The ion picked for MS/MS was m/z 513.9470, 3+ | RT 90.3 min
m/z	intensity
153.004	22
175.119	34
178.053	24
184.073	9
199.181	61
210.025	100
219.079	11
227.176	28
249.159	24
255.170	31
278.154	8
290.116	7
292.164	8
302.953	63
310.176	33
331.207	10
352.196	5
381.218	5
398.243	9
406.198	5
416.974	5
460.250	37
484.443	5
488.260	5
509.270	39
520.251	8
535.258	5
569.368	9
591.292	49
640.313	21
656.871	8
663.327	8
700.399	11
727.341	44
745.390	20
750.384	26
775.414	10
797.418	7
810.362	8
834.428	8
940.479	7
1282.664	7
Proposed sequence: LLVKDMLSMAQYK
Estimated confidence: very strong, 99%
Monoisotopic mass: 1538.8201 Da | Mass error: -0.6 ppm | Intensity explained: 32% | Backbone bonds with an ion: 7 of 12 | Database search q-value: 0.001 | From protein: Apolipoprotein B-100 (LOC106571178, A0A1S3M854) | Position in protein: 414-426 | Order taken from the database: V3-D5, A10-Q11, Y12-K13
Peak labels: 199.18 = a2 | 227.18 = b2 | 290.12 = int SMA | 292.16 = y2-H2O | 310.18 = y2 | 398.24 = b7-H2O 2+ | 509.27 = y4 | 569.37 = b5 | 640.31 = y5 | 700.40 = b6 | 727.34 = y6

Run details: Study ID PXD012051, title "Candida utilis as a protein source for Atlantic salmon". The material is from Salmo salar. Plasma diluted to 40 µg protein, in-solution trypsin digestion, ZipTip C18 cleanup; nanoLC on 50 cm Acclaim PepMap C18 coupled to Q Exactive, DDA top-10 HCD, label-free MS1 quantification with MaxQuant. Recorded for this sample: material: blood plasma. The sample was digested using trypsin. What were the spectra measured on? Q Exactive.